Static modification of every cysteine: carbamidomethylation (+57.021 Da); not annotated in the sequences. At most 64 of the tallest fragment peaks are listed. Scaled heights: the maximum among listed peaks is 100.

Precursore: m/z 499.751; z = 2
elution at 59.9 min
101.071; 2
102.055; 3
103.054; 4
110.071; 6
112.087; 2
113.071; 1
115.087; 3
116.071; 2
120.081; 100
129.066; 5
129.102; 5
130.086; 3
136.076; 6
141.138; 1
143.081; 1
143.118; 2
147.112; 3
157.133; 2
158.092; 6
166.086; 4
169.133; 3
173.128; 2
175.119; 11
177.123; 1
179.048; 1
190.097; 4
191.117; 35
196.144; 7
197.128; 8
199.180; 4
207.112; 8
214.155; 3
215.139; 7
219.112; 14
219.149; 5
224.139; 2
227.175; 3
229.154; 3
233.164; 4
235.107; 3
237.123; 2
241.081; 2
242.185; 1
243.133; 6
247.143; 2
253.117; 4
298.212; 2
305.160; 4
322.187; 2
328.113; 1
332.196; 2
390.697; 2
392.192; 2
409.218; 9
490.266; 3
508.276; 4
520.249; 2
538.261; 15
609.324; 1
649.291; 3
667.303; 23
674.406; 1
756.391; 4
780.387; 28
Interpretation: AFLEESFR (99%)
Modifications: none
Formula: C46H67N11O14
Monoisotopic mass: 997.4869 Da
Share of listed intensity explained: 69%
Bond coverage: 6 of 7
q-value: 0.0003
Peaks accounted for:
101.071; 2 [?]
102.055; 3 [E immonium]
103.054; 4 [?]
110.071; 6 [?]
112.087; 2 [R-NH3 immonium]
113.071; 1 [?]
115.087; 3 [?]
116.071; 2 [?]
120.081; 100 [F immonium]
129.066; 5 [?]
129.102; 5 [?]
130.086; 3 [?]
136.076; 6 [?]
141.138; 1 [?]
143.081; 1 [?]
143.118; 2 [?]
147.112; 3 [?]
157.133; 2 [?]
158.092; 6 [y1-NH3]
166.086; 4 [?]
169.133; 3 [?]
173.128; 2 [?]
175.119; 11 [y1]
177.123; 1 [?]
179.048; 1 [?]
190.097; 4 [?]
191.117; 35 [a2]
196.144; 7 [?]
197.128; 8 [?]
199.180; 4 [?]
207.112; 8 [internal-SF-CO]
214.155; 3 [?]
215.139; 7 [internal-LE-CO]
219.112; 14 [b2]
219.149; 5 [?]
224.139; 2 [?]
227.175; 3 [?]
229.154; 3 [?]
233.164; 4 [?]
235.107; 3 [internal-SF]
237.123; 2 [?]
241.081; 2 [?]
242.185; 1 [?]
243.133; 6 [internal-LE]
247.143; 2 [?]
253.117; 4 [?]
298.212; 2 [?]
305.160; 4 [y2-NH3]
322.187; 2 [y2]
328.113; 1 [?]
332.196; 2 [b3]
390.697; 2 [y6 2+]
392.192; 2 [y3-NH3]
409.218; 9 [y3]
490.266; 3 [?]
508.276; 4 [?]
520.249; 2 [y4-H2O]
538.261; 15 [y4]
609.324; 1 [?]
649.291; 3 [y5-H2O]
667.303; 23 [y5]
674.406; 1 [?]
756.391; 4 [?]
780.387; 28 [y6]

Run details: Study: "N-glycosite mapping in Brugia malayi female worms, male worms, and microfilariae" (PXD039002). The sample originates from Brugia malayi. Digestion was done with trypsin. Fragment spectra were generated by HCD and measured on Q Exactive.